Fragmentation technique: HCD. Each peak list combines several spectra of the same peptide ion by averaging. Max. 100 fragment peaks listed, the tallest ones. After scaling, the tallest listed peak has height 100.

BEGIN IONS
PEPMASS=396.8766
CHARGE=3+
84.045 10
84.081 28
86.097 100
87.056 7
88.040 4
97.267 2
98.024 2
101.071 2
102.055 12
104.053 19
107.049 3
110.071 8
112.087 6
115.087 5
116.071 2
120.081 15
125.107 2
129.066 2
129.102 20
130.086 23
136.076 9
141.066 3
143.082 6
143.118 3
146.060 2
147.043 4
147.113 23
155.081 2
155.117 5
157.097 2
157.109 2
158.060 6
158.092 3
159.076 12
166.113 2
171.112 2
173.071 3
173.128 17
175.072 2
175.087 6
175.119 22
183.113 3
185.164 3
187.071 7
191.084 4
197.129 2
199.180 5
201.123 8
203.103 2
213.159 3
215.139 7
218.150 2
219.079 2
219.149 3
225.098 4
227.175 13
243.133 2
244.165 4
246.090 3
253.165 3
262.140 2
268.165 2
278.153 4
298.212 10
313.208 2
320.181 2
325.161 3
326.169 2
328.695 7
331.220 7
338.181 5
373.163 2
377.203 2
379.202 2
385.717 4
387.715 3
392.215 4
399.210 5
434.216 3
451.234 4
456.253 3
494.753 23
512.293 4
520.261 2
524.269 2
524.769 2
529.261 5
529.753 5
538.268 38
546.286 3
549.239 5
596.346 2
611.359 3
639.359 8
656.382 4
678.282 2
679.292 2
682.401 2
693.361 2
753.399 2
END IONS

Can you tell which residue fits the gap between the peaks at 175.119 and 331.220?
The gap comes to 156.101. The residue that fits is arginine (R), residue mass 156.101.

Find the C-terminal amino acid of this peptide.
It is arginine (R).

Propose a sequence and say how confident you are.
LSSMNPVERR - 99%

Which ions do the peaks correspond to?
m/z 86.097: immonium L/I
m/z 538.268: y9 2+
m/z 494.753: y8 2+
m/z 175.119: y1
m/z 104.053: immonium M
m/z 173.128: a2
m/z 102.055: immonium E
m/z 84.045: immonium E-H2O
m/z 201.123: b2
m/z 639.359: y5-NH3
m/z 331.220: y2
m/z 328.695: y5 2+
m/z 87.056: immonium N
m/z 112.087: immonium R-NH3
m/z 529.753: y9-NH3 2+
m/z 529.261: y9-H2O 2+
m/z 191.084: internal-SM-CO
m/z 451.234: y7 2+
m/z 385.717: y6 2+
m/z 656.382: y5
m/z 183.113: b2-H2O
m/z 246.090: internal-MN
m/z 158.092: y1-NH3
m/z 320.181: y5-NH3 2+
m/z 313.208: y2-H2O
m/z 175.072: internal-SS
m/z 197.129: internal-PV
m/z 166.113: y2 2+
m/z 219.079: internal-SM
m/z 326.169: internal-PVE
m/z 753.399: y6-NH3
m/z 377.203: y6-NH3 2+
m/z 157.109: y1-H2O